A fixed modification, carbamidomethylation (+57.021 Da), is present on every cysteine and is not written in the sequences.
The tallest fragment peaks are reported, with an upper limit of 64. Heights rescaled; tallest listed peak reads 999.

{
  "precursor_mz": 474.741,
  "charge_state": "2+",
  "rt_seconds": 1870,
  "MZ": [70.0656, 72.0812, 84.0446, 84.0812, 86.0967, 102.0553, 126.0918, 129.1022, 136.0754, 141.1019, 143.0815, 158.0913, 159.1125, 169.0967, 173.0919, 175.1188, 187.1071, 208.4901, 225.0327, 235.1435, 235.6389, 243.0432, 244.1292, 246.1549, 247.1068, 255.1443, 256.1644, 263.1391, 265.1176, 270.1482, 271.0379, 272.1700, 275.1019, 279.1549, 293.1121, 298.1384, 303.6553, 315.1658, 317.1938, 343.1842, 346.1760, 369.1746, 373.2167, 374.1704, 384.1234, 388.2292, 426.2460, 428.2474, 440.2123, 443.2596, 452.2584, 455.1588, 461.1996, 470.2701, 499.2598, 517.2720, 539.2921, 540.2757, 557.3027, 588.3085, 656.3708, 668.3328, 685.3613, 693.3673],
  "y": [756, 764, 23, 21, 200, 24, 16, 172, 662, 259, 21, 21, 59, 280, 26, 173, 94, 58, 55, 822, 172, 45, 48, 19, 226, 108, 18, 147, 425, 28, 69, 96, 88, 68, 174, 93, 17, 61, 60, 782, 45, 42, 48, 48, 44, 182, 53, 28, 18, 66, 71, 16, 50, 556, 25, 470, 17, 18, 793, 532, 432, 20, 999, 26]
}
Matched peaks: 175.1188 [y(1) +R], 272.1700 [y(2) +P], 373.2167 [y(3) +T], 470.2701 [y(4) +P], 235.6389 [y(4)++], 557.3027 [y(5) +S], 279.1549 [y(5)++], 656.3708 [y(6) +V], 293.1121 [b(2) +EY], 158.0913 [y(1)-NH3], 255.1443 [y(2)-NH3], 452.2584 [y(4)-H2O], 539.2921 [y(5)-H2O], 540.2757 [y(5)-NH3], 270.1482 [y(5)-H2O++], 275.1019 [b(2)-H2O], 374.1704 [b(3)-H2O], 461.1996 [b(4)-H2O], 102.0553 [a(1)], 265.1176 [a(2)], 159.1125 [VS-CO internal], 169.0967 [VS-H2O internal], 187.1071 [VS internal], 70.0656 [P immonium], 72.0812 [V immonium], 84.0446 [E-H2O immonium], 136.0754 [Y immonium]
Proposed sequence: EYVSPTPR (prob. 0.90)
Chemical formula: C42H65N11O14
Monoisotopic mass: 947.4712 Da
Intensity explained: 51%
Bonds covered: 6 of 7
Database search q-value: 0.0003
Measured neutral mass: 947.467 Da
Order taken from the database: E1-Y2
Looks chimeric with: YVPAEAAAR (2+, m/z 474.25): 246.1549 [y(2)], 263.1391 [b(2)], 317.1938 [y(3)], 388.2292 [y(4)], 517.2720 [y(5)], 588.3085 [y(6)], 685.3613 [y(7)]

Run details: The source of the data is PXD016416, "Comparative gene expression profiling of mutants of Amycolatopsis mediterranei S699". Organism(s): Amycolatopsis mediterranei S699. The sample: material: cells. The sample was digested using trypsin. Instrument: Q Exactive.